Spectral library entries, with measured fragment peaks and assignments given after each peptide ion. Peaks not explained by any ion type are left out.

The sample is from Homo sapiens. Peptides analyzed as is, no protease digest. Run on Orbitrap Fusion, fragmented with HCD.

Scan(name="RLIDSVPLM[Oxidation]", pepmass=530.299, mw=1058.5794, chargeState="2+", mz=[86.096, 166.053, 183.149, 211.144, 215.139, 279.138, 312.192, 376.191, 383.277, 481.277, 498.304, 557.341, 567.326, 568.314, 585.336, 656.409, 666.394, 684.404, 866.545, 894.541], intensity=[18, 40, 14, 10, 7, 9, 3, 76, 2, 5, 23, 2, 5, 2, 20, 31, 3, 100, 11, 24], ion=["imm L/I", "y1", "int. PL-CO", "int. PL", "y2-CH4SO", "y2", "y3-CH4SO", "y3", "b3", "b4-NH3", "b4", "a5", "b5-H2O", "b5-NH3", "b5", "a6", "b6-H2O", "b6", "a8", "b8"])
Probability correct: 0.99

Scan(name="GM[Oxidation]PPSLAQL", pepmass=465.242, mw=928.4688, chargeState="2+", mz=[84.044, 86.096, 101.071, 132.102, 185.092, 195.113, 200.103, 205.064, 242.150, 243.134, 260.161, 264.134, 282.145, 314.171, 331.198, 395.229, 456.730, 535.288, 594.325, 599.286, 606.325, 670.323, 708.395, 725.419, 798.381], intensity=[23, 65, 21, 41, 8, 7, 13, 46, 19, 21, 15, 9, 20, 8, 9, 19, 9, 12, 18, 49, 14, 39, 8, 100, 28], ion=["imm Q-NH3", "imm L/I", "imm Q", "y1", "int. PS", "int. PP", "int. AQ", "b2", "y2-H2O", "y2-NH3", "y2", "int. PPS-H2O", "int. PPS", "y3-NH3", "y3", "int. PPSL", "p-NH3++", "b6-CH4SO", "int. PPSLAQ", "b6", "b7-CH4SO", "b7", "y7-NH3", "y7", "b8"])
Probability correct: 0.99